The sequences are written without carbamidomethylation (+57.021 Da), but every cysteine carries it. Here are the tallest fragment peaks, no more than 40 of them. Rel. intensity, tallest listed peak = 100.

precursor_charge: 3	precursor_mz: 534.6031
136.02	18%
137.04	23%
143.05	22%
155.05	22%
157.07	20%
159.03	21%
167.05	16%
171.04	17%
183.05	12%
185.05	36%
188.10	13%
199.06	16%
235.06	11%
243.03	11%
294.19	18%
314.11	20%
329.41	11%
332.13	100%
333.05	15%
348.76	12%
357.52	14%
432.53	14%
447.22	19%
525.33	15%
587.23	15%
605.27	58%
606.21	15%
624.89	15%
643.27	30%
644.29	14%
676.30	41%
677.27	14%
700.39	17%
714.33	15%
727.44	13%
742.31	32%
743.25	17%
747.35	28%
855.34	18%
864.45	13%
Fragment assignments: y1 +R[+10.0083] 185.05; y2 +F 332.13; y3 +D 447.22; y5 +GT 605.27; y6 +A 676.30; y7 +A 747.35; b2 +GT 159.03; b6 643.27; b7 +V 742.31; b8 +L 855.34; y2-H2O 314.11; y5-H2O 587.23; b14-H2O++ 700.39; y1-H2O or y2++ 167.05; y5 iso1 606.21; b6 iso1 644.29; y6 iso1 677.27; b7 iso1 743.25
Top candidate: GTFEHAVLAAGTDFR[+10.0083] (near certain)
Mods: a heavy SILAC label on R15 | Calculated monoisotopic mass: 1600.7873 Da | Mass error: +0.1 ppm | Intensity explained: 60% | Protein: Pre-mRNA-processing factor 39 (PRPF39, Q86UA1) | Location: 190-204 | Species: Homo sapiens | Measured neutral mass: 1600.787 Da | Residues whose order the peaks leave open: G1-T2, F3-A6, G11-T12

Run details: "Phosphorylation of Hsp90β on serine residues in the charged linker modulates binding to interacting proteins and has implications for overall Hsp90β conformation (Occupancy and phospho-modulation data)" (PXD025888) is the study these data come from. The sample under study is from Homo sapiens. For these measurements the instrument was Orbitrap Fusion. MS2 resolution: low (0.5 m/z tolerance).